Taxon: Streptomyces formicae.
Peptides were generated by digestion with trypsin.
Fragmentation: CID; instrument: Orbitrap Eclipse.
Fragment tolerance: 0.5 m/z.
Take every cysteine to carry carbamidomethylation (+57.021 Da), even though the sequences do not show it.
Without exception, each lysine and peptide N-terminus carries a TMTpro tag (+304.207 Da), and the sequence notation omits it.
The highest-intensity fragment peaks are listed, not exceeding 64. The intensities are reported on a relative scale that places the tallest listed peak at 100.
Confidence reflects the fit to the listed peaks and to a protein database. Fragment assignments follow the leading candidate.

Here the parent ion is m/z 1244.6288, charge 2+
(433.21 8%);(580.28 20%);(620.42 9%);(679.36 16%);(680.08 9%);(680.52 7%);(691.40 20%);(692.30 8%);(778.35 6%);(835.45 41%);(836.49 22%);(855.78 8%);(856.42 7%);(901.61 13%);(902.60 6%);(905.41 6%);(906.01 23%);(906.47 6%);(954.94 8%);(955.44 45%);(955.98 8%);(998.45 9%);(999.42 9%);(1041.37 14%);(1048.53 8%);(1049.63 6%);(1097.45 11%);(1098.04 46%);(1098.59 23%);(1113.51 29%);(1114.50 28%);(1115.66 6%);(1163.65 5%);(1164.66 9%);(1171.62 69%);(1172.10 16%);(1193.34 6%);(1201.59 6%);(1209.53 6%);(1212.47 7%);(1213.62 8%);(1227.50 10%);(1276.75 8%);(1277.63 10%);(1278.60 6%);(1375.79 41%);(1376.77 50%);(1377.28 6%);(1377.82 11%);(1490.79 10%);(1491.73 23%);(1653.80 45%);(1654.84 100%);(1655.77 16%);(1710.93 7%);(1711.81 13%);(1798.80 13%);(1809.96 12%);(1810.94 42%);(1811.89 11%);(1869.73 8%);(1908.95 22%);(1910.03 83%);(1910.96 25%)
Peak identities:
* 580.28 = y5
* 679.36 = y6 +V
* 778.35 = y7 +V
* 835.45 = y8 +G
* 998.45 = y9 +Y
* 1113.51 = y10 +D
* 1212.47 = y11 +V
* 620.42 = b3 +DAE
* 691.40 = b4 +A
* 901.61 = b6 +PI
* 1048.53 = b7 +F
* 1163.65 = b8 +D
* 1276.75 = b9 +L
* 1375.79 = b10 +V
* 1490.79 = b11 +D
* 1653.80 = b12 +Y
* 1710.93 = b13 +G
* 1809.96 = b14 +V
* 1908.95 = b15 +V
* 692.30 = b4 iso1
* 836.49 = y8 iso1
* 902.60 = b6 iso1
* 1049.63 = b7 iso1
What it could be:
* DAEAPIFDLVDYGVVGDLFE: very high
Molecular formula: C109[13C]7H171N21[15N]2O37
Theoretical neutral mass: 2487.2382 Da
Precursor error: +2.0 ppm
Cleavages seen: 12 of 19
Measured neutral mass: 2487.243 Da
Peptide ends: one end was not made by the enzyme
Order not fixed by the main ion series: D1-E3, P5-I6, G16-E20